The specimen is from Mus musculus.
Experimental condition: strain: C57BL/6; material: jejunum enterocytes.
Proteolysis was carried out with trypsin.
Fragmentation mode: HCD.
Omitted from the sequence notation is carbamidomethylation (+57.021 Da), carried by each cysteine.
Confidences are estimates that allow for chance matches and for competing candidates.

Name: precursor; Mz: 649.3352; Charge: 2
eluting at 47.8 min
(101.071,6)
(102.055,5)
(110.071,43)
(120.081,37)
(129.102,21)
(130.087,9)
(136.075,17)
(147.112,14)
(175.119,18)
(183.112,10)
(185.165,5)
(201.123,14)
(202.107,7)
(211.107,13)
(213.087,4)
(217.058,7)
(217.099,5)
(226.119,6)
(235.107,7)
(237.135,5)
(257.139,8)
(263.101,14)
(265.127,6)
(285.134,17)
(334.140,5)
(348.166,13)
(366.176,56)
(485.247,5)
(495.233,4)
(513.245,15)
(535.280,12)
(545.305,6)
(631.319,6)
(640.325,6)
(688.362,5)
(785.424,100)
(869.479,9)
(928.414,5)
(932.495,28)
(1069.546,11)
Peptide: (+42.01)-SVHFPGQAVGTR [0.35]
Neutral mass: 1296.656 Da
Peak assignments:
101.071,immonium Q
102.055,a1
110.071,immonium H
120.081,immonium F
175.119,y1
201.123,a2
211.107,b2-H2O
237.135,internal-VH
257.139,internal-HF-CO
285.134,internal-HF
348.166,b3-H2O
366.176,b3
485.247,a4
495.233,b4-H2O
513.245,b4
535.280,y10²⁺
640.325,precursor-H2O²⁺
785.424,y8
932.495,y9
1069.546,y10